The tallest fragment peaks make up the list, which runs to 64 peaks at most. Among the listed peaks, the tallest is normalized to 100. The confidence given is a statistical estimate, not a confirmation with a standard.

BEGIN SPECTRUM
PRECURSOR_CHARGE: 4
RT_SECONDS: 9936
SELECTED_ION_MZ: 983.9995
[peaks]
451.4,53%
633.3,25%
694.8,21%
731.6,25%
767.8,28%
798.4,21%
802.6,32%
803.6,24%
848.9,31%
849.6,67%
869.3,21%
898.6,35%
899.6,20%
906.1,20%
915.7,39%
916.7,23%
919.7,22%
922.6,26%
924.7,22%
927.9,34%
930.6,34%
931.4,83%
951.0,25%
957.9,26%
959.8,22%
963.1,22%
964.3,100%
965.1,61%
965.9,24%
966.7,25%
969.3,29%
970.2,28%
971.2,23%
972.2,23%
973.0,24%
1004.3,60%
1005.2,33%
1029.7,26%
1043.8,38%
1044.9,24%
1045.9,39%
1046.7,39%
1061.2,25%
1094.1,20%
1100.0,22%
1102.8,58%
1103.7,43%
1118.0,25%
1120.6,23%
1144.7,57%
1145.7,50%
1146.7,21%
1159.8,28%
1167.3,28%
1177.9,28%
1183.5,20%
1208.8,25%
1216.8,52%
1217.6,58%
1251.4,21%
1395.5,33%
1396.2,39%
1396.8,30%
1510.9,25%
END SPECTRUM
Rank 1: (+304.21)-VDIVAINDPFIDLNYMVYM(+15.99)FQYDSTHGK(+304.21)
Assignment confidence: 85%
Modified residues: a TMTpro tag on the N-terminus, oxidation on M19 and a TMTpro tag on K28
Elemental formula: C168[13C]14H272N36[15N]4O52S2
Bond coverage: 10 of 27
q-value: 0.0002
Protein: Glyceraldehyde-3-phosphate dehydrogenase (GAPDH, P04406)
Residues: 28-55
Taxon: Homo sapiens
Observed mass: 3931.969 Da
Matched peaks: 451.4 -> y1; 731.6 -> b4; 802.6 -> b5; 915.7 -> b6; 916.7 -> b6 isotope; 922.6 -> b14^2+; 1004.3 -> b15^2+; 1029.7 -> b7; 1045.9 -> y14^2+; 1102.8 -> y15^2+; 1144.7 -> b8; 1145.7 -> b8 isotope; 1216.8 -> y17^2+; 1395.5 -> y20^2+

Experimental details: organism=Homo sapiens. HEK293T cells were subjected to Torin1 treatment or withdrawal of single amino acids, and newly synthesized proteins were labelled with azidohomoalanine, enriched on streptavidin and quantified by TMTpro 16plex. The sample: strain: HEK293T; material: cultured cells; extract: AHA-labelled newly synthesized proteins, streptavidin enrichment. The protein sample was treated with trypsin for digestion. MS/MS on Orbitrap Fusion Lumos, fragmentation by CID. Low-resolution MS/MS; allow 0.5 m/z on fragment masses.